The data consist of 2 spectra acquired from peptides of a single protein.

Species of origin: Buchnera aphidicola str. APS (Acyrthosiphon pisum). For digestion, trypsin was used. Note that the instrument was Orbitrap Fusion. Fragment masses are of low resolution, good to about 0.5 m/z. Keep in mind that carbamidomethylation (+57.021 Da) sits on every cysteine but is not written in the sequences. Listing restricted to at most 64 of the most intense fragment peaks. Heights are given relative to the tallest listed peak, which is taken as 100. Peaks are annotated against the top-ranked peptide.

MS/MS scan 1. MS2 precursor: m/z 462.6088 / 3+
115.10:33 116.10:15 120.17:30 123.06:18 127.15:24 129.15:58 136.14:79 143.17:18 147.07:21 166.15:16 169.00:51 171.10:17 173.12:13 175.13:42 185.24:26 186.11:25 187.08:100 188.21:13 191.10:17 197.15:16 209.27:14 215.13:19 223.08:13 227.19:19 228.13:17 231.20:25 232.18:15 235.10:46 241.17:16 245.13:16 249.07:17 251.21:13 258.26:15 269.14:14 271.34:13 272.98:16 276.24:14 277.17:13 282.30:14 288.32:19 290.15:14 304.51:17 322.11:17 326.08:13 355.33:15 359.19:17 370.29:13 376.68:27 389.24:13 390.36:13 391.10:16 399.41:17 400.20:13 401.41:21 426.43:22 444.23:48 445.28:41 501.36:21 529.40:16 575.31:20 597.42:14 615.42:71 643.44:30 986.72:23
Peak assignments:
  175.13 y1
  288.32 y2
  401.41 y3
  529.40 y4
  643.44 y5
  986.72 y8
  215.13 b2
  501.36 b5
  251.21 b5²⁺
  197.15 b2-H2O
  187.08 a2
Top candidate: TLGKTEINQLLR
Conf.: 0.99
Other contenders: none found

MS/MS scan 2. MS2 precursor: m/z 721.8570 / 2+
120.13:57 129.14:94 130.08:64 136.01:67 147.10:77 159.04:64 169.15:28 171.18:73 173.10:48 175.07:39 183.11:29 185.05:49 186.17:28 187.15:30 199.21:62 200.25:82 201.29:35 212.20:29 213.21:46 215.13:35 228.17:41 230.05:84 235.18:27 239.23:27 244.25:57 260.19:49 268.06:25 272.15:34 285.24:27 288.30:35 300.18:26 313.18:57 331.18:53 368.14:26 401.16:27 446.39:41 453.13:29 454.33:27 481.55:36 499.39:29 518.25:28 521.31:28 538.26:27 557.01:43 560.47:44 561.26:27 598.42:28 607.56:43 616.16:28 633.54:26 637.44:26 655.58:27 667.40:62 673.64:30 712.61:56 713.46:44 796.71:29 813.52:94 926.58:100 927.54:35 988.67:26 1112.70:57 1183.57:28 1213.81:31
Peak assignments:
  147.10 y1
  260.19 y2
  446.39 y3
  813.52 y6
  926.58 y7
  1112.70 y8
  557.01 y8²⁺
  1213.81 y9
  607.56 y9²⁺
  230.05 b2
  331.18 b3
  1183.57 b9
  129.14 y1-H2O
  598.42 y9-H2O²⁺
  655.58 y10-H2O²⁺
  212.20 b2-H2O
  313.18 b3-H2O
  499.39 b4-H2O or b8²⁺
  159.04 immonium W
  927.54 y7 13C
Top candidate: DNTWITHEWLK
Conf.: 0.99
Other contenders: none found

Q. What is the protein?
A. 2,3,4,5-tetrahydropyridine-2,6-dicarboxylate N-succinyltransferase (dapD, P57323).

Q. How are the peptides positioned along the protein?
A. DNTWITHEWLK (50-60), TLGKTEINQLLR (260-271).

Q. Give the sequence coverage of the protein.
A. Coverage: 23 of 274 residues, 8%.